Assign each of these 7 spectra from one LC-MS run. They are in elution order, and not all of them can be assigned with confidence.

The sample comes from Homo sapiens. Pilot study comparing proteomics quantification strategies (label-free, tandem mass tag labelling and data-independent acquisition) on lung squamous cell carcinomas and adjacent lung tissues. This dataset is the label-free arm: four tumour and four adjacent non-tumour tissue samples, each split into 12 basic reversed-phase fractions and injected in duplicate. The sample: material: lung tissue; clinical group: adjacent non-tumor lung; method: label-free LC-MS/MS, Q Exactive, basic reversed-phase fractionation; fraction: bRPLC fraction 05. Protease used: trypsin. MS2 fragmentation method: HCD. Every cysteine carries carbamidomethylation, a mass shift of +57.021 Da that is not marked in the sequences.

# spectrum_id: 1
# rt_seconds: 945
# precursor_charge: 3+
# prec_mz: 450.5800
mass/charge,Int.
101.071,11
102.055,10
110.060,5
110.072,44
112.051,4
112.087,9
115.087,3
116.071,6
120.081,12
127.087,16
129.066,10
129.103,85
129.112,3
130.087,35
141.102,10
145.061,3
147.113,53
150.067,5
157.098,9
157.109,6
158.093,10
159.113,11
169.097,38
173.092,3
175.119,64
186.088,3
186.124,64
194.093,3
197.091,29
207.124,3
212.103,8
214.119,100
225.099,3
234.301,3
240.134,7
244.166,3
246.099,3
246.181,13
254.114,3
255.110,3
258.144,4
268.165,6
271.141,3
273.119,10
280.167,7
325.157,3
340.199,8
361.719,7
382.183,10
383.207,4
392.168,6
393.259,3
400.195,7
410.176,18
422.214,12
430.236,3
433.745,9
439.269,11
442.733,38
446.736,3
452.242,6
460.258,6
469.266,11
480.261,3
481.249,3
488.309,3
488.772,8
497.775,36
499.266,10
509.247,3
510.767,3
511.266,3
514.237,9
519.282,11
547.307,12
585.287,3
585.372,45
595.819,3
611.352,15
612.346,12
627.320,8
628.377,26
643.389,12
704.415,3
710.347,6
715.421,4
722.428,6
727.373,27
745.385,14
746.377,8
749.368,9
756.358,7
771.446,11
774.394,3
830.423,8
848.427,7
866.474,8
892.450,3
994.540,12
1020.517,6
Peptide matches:
1. [+43.0058]-VNVGAGSHPNKVK | confident
Mods: carbamylation on the N-terminus
Elemental formula: C57H96N20O18
Matched intensity: 34%
Order not fixed by the main ion series: V1-N2, G6-S7, P9-K11
Assigned peaks: 110.072 Imm-H | 115.087 a1 | 129.103 y1-18 | 130.087 y1-17 | 147.113 y1 | 186.088 GAG internal | 246.181 y2 | 271.141 NVG internal | 273.119 GAGS internal | 340.199 PNK internal | 361.719 y6^2+ | 433.745 y8^2+ | 439.269 PNKV internal | 460.258 y9-18^2+ | 469.266 y9^2+ | 488.772 y10-18^2+ | 497.775 y10^2+ | 547.307 y11^2+ | 585.372 y5 | 595.819 y12-17^2+ | 722.428 y6 | 866.474 y8 | 994.540 y10

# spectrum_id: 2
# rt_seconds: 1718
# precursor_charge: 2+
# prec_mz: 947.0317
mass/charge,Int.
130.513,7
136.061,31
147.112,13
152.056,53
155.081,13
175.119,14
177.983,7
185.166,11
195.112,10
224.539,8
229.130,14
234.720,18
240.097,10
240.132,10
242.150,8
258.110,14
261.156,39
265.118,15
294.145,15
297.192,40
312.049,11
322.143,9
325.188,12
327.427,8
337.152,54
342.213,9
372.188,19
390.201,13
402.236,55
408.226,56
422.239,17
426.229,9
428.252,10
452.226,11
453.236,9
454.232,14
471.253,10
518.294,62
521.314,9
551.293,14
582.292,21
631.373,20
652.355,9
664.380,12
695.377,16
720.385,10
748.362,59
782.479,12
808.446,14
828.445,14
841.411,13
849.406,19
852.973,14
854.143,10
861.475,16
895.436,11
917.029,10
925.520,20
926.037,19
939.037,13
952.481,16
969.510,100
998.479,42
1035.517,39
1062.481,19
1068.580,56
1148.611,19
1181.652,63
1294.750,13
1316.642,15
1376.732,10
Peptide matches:
1. [+43.0058]-KGLEQLLVGGSHLKENK | confident
Mods: carbamylation on the N-terminus
Elemental formula: C82H141N25O26
Matched intensity: 37%
Order not fixed by the main ion series: G9-H12
Assigned peaks: 147.112 y1 | 229.130 b2 | 261.156 y2 | 325.188 b3-17 | 342.213 b3 | 372.188 y3-18 | 390.201 y3 | 454.232 b4-17 | 471.253 b4 | 518.294 y4 | 582.292 b5-17 | 631.373 y5 | 695.377 b6-17 | 808.446 b7-17 | 852.973 y16-17^2+ | 861.475 y16^2+ | 952.481 y9-17 | 969.510 y9 | 1068.580 y10 | 1181.652 y11 | 1294.750 y12

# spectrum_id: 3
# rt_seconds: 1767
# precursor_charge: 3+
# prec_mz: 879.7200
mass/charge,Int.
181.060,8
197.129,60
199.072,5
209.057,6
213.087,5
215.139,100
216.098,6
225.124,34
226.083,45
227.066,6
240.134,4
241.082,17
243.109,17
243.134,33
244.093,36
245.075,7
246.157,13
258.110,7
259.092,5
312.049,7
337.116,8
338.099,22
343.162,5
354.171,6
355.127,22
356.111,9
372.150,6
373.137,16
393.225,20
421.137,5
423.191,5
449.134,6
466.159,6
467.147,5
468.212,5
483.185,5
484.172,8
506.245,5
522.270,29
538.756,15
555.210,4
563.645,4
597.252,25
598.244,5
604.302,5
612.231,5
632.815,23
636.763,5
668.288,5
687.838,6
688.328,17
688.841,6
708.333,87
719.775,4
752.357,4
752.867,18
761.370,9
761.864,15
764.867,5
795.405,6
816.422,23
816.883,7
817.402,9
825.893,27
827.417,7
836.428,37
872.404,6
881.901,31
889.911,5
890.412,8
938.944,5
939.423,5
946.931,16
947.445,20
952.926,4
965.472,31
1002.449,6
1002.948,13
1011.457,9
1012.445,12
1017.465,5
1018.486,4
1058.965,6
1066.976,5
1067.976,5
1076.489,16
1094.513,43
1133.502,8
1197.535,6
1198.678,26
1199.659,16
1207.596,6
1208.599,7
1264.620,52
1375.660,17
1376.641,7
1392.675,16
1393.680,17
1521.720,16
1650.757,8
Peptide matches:
1. ELENEEN[+0.9840]QEEQGLEEKGEEFAR | tentative
2. ELEN[+0.9840]EENQEEQGLEEKGEEFAR | doubtful
3. ELENEENQ[+0.9840]EEQGLEEKGEEFAR | doubtful
4. ELENEENQEEQGLEEKGEEFAR at M+1 | doubtful
Assigned peaks under the best match: 215.139 a2 | 216.098 EN-28 internal | 225.124 b2-18 | 226.083 EN-18 internal | 227.066 EN[+0.9840]-18 internal | 241.082 EE-18 internal | 243.134 b2 | 244.093 EN internal | 245.075 EN[+0.9840] internal | 246.157 y2 | 258.110 QE internal | 259.092 EE internal | 354.171 b3-18 | 355.127 ENE-18 internal | 373.137 ENE internal | 393.225 y3 | 468.212 b4-18 | 522.270 y4 | 538.756 y9-18^2+ | 597.252 b5-18 | 598.244 b5-17 | 604.302 y10^2+ | 632.815 y11^2+ | 687.838 y12-18^2+ | 688.328 y12-17^2+ | 708.333 y6 | 752.357 y13-18^2+ | 761.370 y13^2+ | 816.883 y14-18^2+ | 825.893 y14^2+ | 836.428 y7 | 889.911 y15^2+ | 890.412 y15^2+ iso1 | 965.472 y8 | 1002.948 y17-18^2+ | 1094.513 y9 | 1133.502 y19^2+ | 1207.596 y10 | 1208.599 y10 iso1 | 1264.620 y11 | 1375.660 y12-17 | 1392.675 y12 | 1393.680 y12 iso1 | 1521.720 y13 | 1650.757 y14

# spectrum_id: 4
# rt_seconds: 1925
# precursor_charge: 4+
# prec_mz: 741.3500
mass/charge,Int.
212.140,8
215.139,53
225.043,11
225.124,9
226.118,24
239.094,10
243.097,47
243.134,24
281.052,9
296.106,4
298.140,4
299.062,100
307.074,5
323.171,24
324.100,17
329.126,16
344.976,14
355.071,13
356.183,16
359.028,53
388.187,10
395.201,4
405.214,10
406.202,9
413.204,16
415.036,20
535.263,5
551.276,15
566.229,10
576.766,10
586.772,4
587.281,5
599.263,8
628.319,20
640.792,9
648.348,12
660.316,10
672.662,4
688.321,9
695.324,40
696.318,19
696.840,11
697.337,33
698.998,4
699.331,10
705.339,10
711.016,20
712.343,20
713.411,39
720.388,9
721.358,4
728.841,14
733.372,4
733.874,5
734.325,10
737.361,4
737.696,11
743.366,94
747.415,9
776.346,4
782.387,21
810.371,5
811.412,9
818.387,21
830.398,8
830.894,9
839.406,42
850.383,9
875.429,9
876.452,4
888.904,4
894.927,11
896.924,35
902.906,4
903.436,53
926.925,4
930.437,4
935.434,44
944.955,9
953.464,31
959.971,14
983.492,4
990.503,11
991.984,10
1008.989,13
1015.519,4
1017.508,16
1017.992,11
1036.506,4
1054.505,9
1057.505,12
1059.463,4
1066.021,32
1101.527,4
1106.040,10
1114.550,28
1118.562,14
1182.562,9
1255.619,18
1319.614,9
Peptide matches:
1. EIYCPAPPQIDNGIIQGERDHYGYR at M+1 | leaning
2. EIYCPAPPQ[+0.9840]IDNGIIQGERDHYGYR | doubtful
Assigned peaks under the best match: 215.139 a2 | 225.124 b2-18 | 243.134 b2 | 323.171 PPQ internal | 329.126 CPA internal | 388.187 b3-18 | 395.201 y3 | 406.202 b3 | 566.229 b4 | 576.766 y9^2+ | 640.792 y10^2+ | 688.321 y11-18^2+ | 695.324 y5 | 697.337 y11^2+ | 711.016 y18^3+ | 734.325 b6 | 743.366 y19^3+ | 782.387 y13^2+ | 830.398 y14-18^2+ | 830.894 y14-17^2+ | 839.406 y14^2+ | 896.924 y15^2+ | 944.955 y16-17^2+ | 953.464 y16^2+ | 1008.989 y17-17^2+ | 1017.508 y17^2+ | 1057.505 y18-17^2+ | 1066.021 y18^2+ | 1106.040 y19-17^2+ | 1114.550 y19^2+

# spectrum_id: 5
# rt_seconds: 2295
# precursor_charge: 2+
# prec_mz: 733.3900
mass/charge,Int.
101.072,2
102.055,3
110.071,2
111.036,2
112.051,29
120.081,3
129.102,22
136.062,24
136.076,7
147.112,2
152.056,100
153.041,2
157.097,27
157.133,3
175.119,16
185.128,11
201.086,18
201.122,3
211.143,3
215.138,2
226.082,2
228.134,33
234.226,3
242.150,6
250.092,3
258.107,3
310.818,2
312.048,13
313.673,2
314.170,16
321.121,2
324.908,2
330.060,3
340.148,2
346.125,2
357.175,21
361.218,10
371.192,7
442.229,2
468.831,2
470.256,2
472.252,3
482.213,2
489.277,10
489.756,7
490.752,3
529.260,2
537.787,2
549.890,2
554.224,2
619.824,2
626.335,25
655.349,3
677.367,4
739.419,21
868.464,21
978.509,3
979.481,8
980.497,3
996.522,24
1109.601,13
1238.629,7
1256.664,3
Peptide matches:
1. [+43.0058]-LAEIQELHQSVR | confident
Mods: carbamylation on the N-terminus
Elemental formula: C62H104N20O21
Matched intensity: 57%
Order not fixed by the main ion series: S10-V11
Assigned peaks: 101.072 Imm-Q | 102.055 Imm-E | 110.071 Imm-H | 129.102 a1 | 157.097 b1 | 175.119 y1 | 201.086 AE internal | 228.134 b2 | 242.150 IQ internal | 258.107 QE internal | 314.170 AEI internal | 357.175 b3 | 361.218 y3 | 371.192 EIQ internal | 442.229 AEIQ internal | 470.256 b4 | 472.252 y4-17 | 489.277 y4 | 489.756 y8-18^2+ | 619.824 y10^2+ | 626.335 y5 | 655.349 y11^2+ | 739.419 y6 | 868.464 y7 | 978.509 y8-18 | 979.481 y8-17 | 996.522 y8 | 1109.601 y9 | 1238.629 y10

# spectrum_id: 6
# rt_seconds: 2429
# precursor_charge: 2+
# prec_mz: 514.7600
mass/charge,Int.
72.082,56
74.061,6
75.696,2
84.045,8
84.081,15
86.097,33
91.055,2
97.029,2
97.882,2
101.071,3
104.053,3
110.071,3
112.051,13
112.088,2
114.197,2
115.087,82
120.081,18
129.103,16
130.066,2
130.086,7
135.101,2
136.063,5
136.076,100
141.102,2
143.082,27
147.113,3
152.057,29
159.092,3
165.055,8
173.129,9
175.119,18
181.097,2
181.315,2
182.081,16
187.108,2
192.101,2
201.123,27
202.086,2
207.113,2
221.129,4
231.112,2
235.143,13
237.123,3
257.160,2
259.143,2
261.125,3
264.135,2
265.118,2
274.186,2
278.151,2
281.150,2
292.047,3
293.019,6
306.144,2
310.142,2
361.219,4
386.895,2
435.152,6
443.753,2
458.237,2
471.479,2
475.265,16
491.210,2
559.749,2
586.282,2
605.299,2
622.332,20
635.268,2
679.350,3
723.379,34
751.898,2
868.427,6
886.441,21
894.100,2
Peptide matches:
1. [+43.0058]-VYTFNSVR | confident
Mods: carbamylation on the N-terminus
Elemental formula: C46H69N13O14
Matched intensity: 59%
Order not fixed by the main ion series: none
Assigned peaks: 72.082 Imm-V | 74.061 Imm-T | 112.088 Imm-R-17 | 115.087 a1 | 120.081 Imm-F | 136.076 Imm-Y | 143.082 b1 | 175.119 y1 | 187.108 SV internal | 237.123 YT-28 internal | 257.160 y2-17 | 265.118 YT internal | 274.186 y2 | 278.151 a2 | 306.144 b2 | 361.219 y3 | 458.237 y4-17 | 475.265 y4 | 605.299 y5-17 | 622.332 y5 | 723.379 y6 | 868.427 y7-18 | 886.441 y7

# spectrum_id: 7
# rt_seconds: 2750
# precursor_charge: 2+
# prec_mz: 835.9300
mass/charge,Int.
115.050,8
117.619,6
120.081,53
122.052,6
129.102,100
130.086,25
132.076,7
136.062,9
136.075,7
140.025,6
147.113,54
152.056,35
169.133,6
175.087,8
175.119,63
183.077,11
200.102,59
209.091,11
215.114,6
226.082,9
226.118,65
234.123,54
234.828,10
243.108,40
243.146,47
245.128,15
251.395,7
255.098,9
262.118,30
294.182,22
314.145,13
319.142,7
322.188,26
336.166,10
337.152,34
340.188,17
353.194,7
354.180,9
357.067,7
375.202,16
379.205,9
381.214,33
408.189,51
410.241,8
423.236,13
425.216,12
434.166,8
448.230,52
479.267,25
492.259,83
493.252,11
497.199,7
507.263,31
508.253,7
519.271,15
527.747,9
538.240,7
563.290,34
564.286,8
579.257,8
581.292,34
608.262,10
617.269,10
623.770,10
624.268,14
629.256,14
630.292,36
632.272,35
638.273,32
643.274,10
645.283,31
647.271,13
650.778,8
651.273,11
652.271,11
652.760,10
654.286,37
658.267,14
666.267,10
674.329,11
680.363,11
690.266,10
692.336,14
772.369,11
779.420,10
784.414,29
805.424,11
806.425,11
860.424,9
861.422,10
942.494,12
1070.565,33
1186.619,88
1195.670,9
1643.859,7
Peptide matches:
1. [+43.0058]-AQNKPFYVVAESFK | confident
Mods: carbamylation on the N-terminus
Elemental formula: C78H115N19O22
Matched intensity: 30%
Order not fixed by the main ion series: N3-K4, P5-F6, A10-E11
Assigned peaks: 115.050 b1 | 120.081 Imm-F | 129.102 y1-18 | 130.086 y1-17 | 136.075 Imm-Y | 147.113 y1 | 215.114 a2 | 226.082 b2-17 | 243.108 b2 | 294.182 y2 | 381.214 y3 | 408.189 PFY internal | 507.263 PFYV internal | 564.286 b5-18 | 581.292 y5 | 680.363 y6 | 779.420 y7 | 942.494 y8 | 1186.619 y10